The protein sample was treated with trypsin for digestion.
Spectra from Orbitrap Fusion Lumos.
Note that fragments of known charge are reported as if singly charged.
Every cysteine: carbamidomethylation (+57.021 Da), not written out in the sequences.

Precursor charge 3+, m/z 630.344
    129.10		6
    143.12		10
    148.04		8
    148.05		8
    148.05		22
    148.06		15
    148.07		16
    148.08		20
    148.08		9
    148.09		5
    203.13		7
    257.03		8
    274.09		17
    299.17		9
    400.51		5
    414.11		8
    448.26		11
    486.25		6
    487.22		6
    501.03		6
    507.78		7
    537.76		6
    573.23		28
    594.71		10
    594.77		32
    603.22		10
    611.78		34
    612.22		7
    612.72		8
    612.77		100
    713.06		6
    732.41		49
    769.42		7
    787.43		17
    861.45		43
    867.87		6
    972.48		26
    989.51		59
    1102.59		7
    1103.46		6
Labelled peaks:
- y9, 989.51
- y7, 732.41
- y8, 861.45
- y9-NH3, 972.48
- b7, 787.43
- y4, 448.26
- a2, 143.12
- b3, 299.17
- b7-H2O, 769.42
- y10, 1102.59
- y1-H2O, 129.10
- y9-H2O 2+, 486.25
Assignment: GLQFLDLIQEGNIGLMK, probability 90%
Modified residues: none
Molecular formula: C85H141N21O25S
Matched intensity: 37%
Bond coverage: 6 of 16
Precursor neutral mass: 1888.010 Da